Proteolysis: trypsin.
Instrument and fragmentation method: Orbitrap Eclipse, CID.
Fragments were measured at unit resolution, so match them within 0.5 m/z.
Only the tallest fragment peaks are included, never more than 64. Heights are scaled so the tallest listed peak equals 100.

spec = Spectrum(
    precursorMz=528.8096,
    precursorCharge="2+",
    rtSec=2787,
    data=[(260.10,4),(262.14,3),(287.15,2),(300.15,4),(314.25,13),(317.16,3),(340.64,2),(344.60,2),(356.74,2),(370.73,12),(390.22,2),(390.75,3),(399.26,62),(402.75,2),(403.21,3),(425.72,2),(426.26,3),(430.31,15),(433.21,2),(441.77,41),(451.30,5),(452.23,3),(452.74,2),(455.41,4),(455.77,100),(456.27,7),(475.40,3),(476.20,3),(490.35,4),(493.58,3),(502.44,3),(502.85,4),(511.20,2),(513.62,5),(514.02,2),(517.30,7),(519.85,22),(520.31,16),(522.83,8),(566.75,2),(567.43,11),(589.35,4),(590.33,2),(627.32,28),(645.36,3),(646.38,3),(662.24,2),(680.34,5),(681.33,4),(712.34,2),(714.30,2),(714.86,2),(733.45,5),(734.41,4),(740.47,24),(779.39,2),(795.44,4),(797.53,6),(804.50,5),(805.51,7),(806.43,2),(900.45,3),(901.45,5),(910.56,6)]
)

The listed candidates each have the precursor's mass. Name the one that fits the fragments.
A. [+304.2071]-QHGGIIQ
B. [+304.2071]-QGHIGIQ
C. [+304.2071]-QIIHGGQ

B, [+304.2071]-QGHIGIQ.

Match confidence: 0.99
Peak labels: y2 (260.10); y3-NH3 (300.15); y3 (317.16); b4 2+ (370.73); b5 2+ (399.26); y4 (430.31); b1 (433.21); b6 2+ (455.77); b2 (490.35); precursor-H2O 2+ (519.85); y5 (567.43); b3 (627.32); b4 (740.47); b5 (797.53); b6 (910.56)